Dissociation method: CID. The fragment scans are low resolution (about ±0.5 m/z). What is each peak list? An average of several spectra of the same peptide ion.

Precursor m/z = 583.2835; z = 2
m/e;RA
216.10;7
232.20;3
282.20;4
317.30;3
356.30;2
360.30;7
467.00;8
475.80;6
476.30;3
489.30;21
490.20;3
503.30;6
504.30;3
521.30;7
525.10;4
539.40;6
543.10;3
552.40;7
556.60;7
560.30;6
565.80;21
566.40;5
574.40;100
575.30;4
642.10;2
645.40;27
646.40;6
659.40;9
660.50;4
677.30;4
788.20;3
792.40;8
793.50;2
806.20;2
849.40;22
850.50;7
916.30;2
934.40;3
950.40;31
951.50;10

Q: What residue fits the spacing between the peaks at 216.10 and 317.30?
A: That is a gap of 101.20, so it matches threonine (T) (residue mass 101.05).

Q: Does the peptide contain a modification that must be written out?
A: Modifications to report: none.

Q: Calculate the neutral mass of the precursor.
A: First m/z − 1.00728, then × 2: 1164.552 Da.

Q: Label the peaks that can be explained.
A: 232.20 y2 +GR, 360.30 y3 +Q, 489.30 y4 +E, 645.40 y6 +GV, 792.40 y7 +F, 849.40 y8 +G, 950.40 y9 +T, 475.80 y9(2+), 216.10 b2 +SQ, 317.30 b3 +T, 521.30 b5 +GF, 677.30 b7 +GV, 806.20 b8 +E, 934.40 b9 +Q, 467.00 y9-H2O(2+), 356.30 b4-H2O, 503.30 b5-H2O, 560.30 b6-H2O, 659.40 b7-H2O, 916.30 b9-H2O, 574.40 prec-H2O(2+), 490.20 y4 isotope, 646.40 y6 isotope, 660.50 b7-H2O isotope, 793.50 y7 isotope, 850.50 y8 isotope, 951.50 y9 isotope

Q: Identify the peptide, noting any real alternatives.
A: SQTGFGVEQGR
Certainty: 99%

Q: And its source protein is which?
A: Cation/acetate symporter ActP (actP, P32705), residues 537 to 547.

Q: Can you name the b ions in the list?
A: b2, b3, b5, b7, b8 and b9.

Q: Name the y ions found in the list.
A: y2, y3, y4, y6, y7, y8 and y9.